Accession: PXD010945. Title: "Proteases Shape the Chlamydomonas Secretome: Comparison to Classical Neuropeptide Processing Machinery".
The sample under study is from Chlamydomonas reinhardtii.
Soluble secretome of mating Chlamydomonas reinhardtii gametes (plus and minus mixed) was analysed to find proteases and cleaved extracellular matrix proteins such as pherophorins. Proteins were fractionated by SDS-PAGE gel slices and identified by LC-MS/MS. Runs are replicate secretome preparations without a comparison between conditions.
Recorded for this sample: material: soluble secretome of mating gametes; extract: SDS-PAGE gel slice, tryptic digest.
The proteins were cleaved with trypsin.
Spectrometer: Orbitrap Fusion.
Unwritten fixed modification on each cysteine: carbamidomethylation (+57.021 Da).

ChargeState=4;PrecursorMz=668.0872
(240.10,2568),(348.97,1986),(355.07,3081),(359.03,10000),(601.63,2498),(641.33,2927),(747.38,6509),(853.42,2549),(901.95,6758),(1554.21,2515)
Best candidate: AAQALLDSPPPDPDAGNREDLTHLR (60%)
Measured neutral mass: 2668.320 Da
Interpreted peaks:
601.63 → y16 3+
641.33 → y11 2+
747.38 → y13 2+
853.42 → y15 2+
901.95 → y16 2+